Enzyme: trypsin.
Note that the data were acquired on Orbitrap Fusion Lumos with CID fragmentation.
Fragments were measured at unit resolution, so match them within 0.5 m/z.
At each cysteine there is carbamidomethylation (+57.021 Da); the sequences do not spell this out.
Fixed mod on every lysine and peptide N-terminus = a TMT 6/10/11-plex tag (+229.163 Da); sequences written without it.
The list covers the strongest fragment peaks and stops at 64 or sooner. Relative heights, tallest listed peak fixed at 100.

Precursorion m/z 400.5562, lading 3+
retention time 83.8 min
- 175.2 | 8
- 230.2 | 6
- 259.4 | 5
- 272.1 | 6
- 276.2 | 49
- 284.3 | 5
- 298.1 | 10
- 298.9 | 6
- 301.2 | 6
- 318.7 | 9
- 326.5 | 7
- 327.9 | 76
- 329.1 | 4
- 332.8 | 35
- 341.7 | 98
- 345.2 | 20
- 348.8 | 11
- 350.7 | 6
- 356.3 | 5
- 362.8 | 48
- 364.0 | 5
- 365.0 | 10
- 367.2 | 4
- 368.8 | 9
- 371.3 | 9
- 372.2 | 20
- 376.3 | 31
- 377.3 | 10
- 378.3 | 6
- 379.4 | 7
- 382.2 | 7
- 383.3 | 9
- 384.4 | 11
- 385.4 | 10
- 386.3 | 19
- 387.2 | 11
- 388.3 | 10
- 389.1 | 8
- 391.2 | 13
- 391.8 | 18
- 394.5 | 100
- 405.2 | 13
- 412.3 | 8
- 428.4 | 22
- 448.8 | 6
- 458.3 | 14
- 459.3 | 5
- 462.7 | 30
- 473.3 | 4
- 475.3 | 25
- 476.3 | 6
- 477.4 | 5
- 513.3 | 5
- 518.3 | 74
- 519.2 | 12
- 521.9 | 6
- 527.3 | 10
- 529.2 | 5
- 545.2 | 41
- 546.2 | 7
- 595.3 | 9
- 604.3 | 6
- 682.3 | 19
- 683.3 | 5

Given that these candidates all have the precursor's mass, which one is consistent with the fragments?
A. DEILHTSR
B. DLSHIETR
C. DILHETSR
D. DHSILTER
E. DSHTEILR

B fits best. For the b and y ions, the match counts are 6 for A, 15 for B, 7 for C, 10 for D and 5 for E.

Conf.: high, 99%
Identified fragments: {"y1": 175.2, "y2": 276.2, "b4-H2O^2+": 332.8, "b4^2+": 341.7, "b1": 345.2, "precursor-H2O^3+": 394.5, "y3": 405.2, "y7^2+": 428.4, "b2": 458.3, "b2 13C": 459.3, "b6^2+": 462.7, "b7^2+": 513.3, "y4": 518.3, "y4 13C": 519.2, "b3-H2O": 527.3, "b3": 545.2, "b3 13C": 546.2, "b4": 682.3, "b4 13C": 683.3}